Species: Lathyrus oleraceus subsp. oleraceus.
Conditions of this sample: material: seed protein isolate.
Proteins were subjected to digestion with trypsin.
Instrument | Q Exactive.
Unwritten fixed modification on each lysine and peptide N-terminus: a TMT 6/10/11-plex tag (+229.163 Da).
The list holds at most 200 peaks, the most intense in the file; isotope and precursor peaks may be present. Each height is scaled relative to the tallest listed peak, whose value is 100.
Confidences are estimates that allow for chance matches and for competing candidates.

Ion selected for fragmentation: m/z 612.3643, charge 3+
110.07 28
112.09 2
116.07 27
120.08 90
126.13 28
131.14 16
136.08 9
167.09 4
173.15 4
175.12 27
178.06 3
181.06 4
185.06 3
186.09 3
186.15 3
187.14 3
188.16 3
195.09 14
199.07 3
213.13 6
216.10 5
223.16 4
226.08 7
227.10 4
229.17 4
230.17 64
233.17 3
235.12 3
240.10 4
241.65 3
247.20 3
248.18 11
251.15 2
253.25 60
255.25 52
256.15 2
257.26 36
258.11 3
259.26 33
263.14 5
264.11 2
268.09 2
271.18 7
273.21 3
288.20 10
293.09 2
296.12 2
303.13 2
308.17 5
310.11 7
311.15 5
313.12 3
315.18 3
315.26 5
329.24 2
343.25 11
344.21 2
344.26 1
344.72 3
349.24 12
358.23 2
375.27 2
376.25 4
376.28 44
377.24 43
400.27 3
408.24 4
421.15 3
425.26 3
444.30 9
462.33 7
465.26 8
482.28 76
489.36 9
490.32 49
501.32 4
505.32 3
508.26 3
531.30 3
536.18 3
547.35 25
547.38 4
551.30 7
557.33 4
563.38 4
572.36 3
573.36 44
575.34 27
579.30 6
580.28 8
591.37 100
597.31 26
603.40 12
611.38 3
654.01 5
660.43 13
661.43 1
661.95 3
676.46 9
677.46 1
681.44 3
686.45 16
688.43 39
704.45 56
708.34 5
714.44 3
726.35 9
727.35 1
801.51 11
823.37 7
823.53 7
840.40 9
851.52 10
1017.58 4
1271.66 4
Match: LTMLLTDSQNIK, 90%
Mods: only the fixed ones
Formula: C75[13C]8H145N17[15N]2O24S
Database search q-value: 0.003
From protein: Lysine--tRNA ligase (KIW84_014071, A0A9D5GYN3)
Position in protein: 572-583
Measured neutral mass: 1834.071 Da
Assigned peaks: 230.17 is whole tag, 376.28 is y1, 688.43 is b4, 126.13 is reporter ion, 575.34 is b3, 547.35 is a3, 131.14 is reporter ion, 660.43 is a4, 603.40 is y3, 343.25 is b1, 801.51 is b5, 444.30 is b2, 489.36 is y2, 315.26 is a1, 1017.58 is b7, 557.33 is b3-H2O, 714.44 is y4-NH3, 344.26 is b1 isotope, 661.43 is a4 isotope